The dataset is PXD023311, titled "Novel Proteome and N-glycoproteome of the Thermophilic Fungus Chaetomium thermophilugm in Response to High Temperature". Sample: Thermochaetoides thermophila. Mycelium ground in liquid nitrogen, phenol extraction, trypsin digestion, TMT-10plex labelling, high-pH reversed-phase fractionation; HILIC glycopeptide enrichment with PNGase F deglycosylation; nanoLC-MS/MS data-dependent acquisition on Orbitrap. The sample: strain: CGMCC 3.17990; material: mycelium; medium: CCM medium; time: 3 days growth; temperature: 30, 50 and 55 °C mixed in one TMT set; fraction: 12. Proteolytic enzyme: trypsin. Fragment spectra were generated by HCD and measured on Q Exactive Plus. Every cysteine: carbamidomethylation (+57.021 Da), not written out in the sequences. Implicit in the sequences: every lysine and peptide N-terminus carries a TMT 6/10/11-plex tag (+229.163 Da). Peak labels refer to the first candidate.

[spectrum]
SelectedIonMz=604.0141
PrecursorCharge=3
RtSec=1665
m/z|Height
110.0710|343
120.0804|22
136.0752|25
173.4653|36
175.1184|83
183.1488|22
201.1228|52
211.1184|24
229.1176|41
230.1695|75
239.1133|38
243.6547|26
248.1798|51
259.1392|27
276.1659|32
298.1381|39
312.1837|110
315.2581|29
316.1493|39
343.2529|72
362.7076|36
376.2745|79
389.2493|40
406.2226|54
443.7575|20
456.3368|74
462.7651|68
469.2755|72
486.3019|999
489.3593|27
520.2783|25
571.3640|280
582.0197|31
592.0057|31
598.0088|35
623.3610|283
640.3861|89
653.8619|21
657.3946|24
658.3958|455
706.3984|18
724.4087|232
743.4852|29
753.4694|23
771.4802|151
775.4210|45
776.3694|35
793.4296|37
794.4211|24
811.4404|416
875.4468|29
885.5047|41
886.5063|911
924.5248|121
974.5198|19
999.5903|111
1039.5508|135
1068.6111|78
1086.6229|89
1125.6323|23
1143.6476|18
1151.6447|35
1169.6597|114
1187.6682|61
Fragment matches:
y1 +R: 175.1184
y2 +T: 276.1659
y3 +L: 389.2493
y4 +P: 486.3019
y4^2+: 243.6547
y5 +H: 623.3610
y5^2+: 312.1837
y6 +T: 724.4087
y6^2+: 362.7076
y7 +S: 811.4404
y7^2+: 406.2226
y8 +L: 924.5248
y8^2+: 462.7651
y9 +D: 1039.5508
y9^2+: 520.2783
b1 +L: 343.2529
b2 +L: 456.3368
b3 +D: 571.3640
b4 +S: 658.3958
b5 +L: 771.4802
b6 +D: 886.5063
b7 +L: 999.5903
b8 +S: 1086.6229
b9 +T: 1187.6682
y2-NH3: 259.1392
y4-NH3: 469.2755
y6-H2O: 706.3984
y7-H2O: 793.4296
y7-NH3: 794.4211
b4-H2O: 640.3861
b5-H2O: 753.4694
b8-H2O: 1068.6111
b9-H2O: 1169.6597
b10-H2O^2+: 653.8619
a1: 315.2581
a5: 743.4852
parent-H2O^3+: 598.0088
internal SL: 201.1228
internal TH-CO: 211.1184
internal LD: 229.1176
internal TH: 239.1133
internal LDS-H2O: 298.1381
internal LDS: 316.1493
imm. H: 110.0710
intact tag: 230.1695
Assignment: LLDSLDLSTHPLTR (confidence 99%)
Molecular formula: C77[13C]4H137N20[15N]O25
Precursor mass error: +0.3 ppm
Matched intensity: 91%
Protein: Uncharacterized protein (CTHT_0062300, G0SE38)
Protein positions: 41-54